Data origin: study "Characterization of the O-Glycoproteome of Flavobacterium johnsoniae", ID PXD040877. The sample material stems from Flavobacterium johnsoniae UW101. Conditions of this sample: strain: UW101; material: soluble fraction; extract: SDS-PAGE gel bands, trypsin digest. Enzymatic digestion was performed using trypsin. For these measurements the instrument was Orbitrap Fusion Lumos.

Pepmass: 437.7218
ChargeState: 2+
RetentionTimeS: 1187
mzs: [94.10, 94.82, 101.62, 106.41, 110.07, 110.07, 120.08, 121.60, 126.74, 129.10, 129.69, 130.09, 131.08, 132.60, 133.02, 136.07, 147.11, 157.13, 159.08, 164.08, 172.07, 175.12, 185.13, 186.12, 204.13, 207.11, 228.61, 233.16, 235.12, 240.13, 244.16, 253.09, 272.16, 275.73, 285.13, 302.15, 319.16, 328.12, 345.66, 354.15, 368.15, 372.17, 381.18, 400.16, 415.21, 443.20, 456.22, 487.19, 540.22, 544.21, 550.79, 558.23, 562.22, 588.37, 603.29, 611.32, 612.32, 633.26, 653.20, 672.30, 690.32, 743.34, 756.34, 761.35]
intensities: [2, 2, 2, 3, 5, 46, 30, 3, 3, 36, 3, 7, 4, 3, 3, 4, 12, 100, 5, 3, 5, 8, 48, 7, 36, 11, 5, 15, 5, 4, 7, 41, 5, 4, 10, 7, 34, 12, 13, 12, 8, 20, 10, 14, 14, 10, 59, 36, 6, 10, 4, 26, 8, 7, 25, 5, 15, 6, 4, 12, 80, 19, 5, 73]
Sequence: LASFHN[+0.9840]GK [high]
Monoisotopic mass: 873.4345 Da
Error: -6.2 ppm
Matched intensity: 79%
Cleavages seen: 7 of 7
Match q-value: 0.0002
Observed mass: 873.429 Da
Annotated peaks: H immonium 110.07 | F immonium 120.08 | y1-H2O 129.10 | y1-NH3 130.09 | internal AS-CO 131.08 | y1 147.11 | a2 157.13 | internal AS 159.08 | b2 185.13 | y2-H2O 186.12 | y2 204.13 | y4^2+ 228.61 | a3 244.16 | internal HN[+0.9840] 253.09 | b3 272.16 | internal FH 285.13 | y5^2+ 302.15 | y3 319.16 | y6^2+ 345.66 | internal SFH-H2O 354.15 | internal SFH 372.17 | y7^2+ 381.18 | internal FHN[+0.9840] 400.16 | internal ASFH 443.20 | y4 456.22 | internal SFHN[+0.9840] 487.19 | y5 603.29 | y6-H2O 672.30 | y6 690.32 | y7-H2O 743.34 | y7 761.35